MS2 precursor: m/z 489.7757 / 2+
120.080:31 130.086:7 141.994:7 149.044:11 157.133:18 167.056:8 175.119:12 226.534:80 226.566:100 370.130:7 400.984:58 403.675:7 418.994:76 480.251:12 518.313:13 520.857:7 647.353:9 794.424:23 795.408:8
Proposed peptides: {"ALFEIVMR": 0.99}
Theoretical neutral mass: 977.5368 Da
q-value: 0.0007
Measured neutral mass: 977.537 Da
Order taken from the database: A1-L2, I5-M7
Peak identities: {"Imm-F": 120.080, "a2": 157.133, "y1": 175.119, "y4": 518.313, "y5": 647.353, "y6": 794.424}

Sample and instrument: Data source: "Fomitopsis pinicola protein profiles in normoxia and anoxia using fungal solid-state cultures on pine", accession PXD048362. organism=Fomitopsis pinicola. Proteolysis: trypsin. Mass spectrometer: Orbitrap Exploris 480.